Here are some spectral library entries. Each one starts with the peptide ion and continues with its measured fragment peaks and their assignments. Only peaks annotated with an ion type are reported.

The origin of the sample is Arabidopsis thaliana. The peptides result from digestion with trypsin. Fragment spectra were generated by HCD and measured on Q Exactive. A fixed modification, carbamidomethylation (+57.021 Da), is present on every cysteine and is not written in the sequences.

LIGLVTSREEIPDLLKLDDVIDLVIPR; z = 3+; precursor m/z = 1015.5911
213.087 | 14.2 [int PD]
227.175 | 6.4 [b2+]
242.186 | 8.0 [int LK]
255.144 | 7.6 [y2-NH3+]
272.172 | 27.2 [y2+]
284.197 | 17.4 [b3+]
326.171 | 18.7 [int IPD]
385.256 | 13.7 [y3+]
439.255 | 8.4 [int IPDL]
484.322 | 7.5 [y4+]
549.811 | 9.5 [b10++]
567.346 | 7.3 [int PDLLK]
606.350 | 6.8 [b11++]
698.414 | 27.9 [y12++]
712.433 | 25.7 [y6+]
754.953 | 7.9 [y13++]
768.933 | 8.7 [b14++]
769.433 | 9.5 [b14++ M+1]
825.518 | 36.9 [y7+]
917.534 | 12.6 [y16++]
924.588 | 35.1 [y8+]
946.065 | 28.0 [b17++]
1003.581 | 14.5 [b18++]
1009.921 | 6.5 [precursor-NH3+++]
1039.615 | 39.6 [y9+]
1061.094 | 13.2 [b19++]
1098.616 | 47.4 [b10+]
1154.641 | 84.5 [y10+]
1183.700 | 7.1 [a11+]
1211.697 | 93.1 [b11+]
1224.681 | 14.6 [b22++]
1267.726 | 100.0 [y11+]
1275.216 | 6.5 [y22++]
1395.821 | 44.0 [y12+]
1409.793 | 13.4 [y25++]
1423.779 | 66.7 [b13+]
1508.914 | 10.3 [y13+]
1536.868 | 30.6 [b14+]
1649.949 | 52.2 [b15+]
Match confidence: 99%